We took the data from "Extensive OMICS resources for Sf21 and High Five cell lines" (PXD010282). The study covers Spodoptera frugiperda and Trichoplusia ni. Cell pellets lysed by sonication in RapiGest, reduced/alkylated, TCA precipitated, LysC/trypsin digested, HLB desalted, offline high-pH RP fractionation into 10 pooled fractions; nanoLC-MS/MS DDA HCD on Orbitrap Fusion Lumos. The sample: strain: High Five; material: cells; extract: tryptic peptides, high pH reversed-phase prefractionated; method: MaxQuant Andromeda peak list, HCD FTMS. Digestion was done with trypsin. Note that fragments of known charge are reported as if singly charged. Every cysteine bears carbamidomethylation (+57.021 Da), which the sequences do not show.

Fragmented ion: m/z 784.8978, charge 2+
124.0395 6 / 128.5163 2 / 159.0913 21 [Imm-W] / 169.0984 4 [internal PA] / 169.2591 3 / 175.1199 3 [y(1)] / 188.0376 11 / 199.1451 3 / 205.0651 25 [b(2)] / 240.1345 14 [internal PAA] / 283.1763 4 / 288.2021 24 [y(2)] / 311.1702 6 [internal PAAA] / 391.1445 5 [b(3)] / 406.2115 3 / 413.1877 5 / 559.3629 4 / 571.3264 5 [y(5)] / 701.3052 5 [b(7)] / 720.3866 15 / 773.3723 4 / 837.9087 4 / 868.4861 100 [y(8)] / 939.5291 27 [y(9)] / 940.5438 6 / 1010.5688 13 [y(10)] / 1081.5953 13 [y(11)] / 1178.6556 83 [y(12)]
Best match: GM(ox)WPAAAPLSPADIR, 99%
Monoisotopic mass: 1567.7817 Da; Precursor mass error: -0.4 ppm; Backbone bonds with an ion: 9 of 14; Species: Trichoplusia ni